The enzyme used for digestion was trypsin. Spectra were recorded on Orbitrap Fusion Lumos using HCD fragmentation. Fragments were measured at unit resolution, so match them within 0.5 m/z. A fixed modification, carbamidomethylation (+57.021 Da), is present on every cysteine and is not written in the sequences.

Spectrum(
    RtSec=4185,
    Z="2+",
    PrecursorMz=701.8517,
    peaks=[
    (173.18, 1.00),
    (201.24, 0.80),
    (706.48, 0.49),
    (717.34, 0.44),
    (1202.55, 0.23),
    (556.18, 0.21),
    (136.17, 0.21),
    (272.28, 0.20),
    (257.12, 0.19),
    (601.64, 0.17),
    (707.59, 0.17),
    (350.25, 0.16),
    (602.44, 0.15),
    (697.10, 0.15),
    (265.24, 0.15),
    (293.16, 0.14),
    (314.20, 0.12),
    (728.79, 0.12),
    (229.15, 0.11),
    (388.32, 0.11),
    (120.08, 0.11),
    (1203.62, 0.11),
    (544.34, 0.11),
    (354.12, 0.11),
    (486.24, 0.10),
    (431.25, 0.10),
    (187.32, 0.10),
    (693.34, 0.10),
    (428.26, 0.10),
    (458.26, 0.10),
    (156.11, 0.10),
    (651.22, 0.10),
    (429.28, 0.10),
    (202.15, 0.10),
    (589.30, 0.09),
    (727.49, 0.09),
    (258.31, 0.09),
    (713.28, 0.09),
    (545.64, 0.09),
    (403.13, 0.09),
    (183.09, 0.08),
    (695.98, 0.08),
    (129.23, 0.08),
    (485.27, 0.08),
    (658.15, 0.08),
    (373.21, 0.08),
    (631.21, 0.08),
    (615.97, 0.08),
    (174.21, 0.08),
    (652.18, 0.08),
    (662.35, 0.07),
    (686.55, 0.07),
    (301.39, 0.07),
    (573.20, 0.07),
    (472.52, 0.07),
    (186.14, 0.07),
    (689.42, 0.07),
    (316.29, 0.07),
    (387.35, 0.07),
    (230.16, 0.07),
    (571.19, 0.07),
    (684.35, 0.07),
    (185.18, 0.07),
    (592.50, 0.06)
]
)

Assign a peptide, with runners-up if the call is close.
TVLDSGISELMTH (prob. 0.99)

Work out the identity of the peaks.
y1	156.11
a2	173.18
b2-18	183.09
b2	201.24
y2	257.12
b3	314.20
b4	429.28
b6	573.20
b7	686.55
y6	717.34
y11	1202.55
y11 iso1	1203.62

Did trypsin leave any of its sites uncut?
No missed sites.

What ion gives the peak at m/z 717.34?
The m/z 717.34 peak is y6, meaning the last 6 residues (SELMTH), charge 1+.

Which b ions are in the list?
b2, b3, b4, b6 and b7.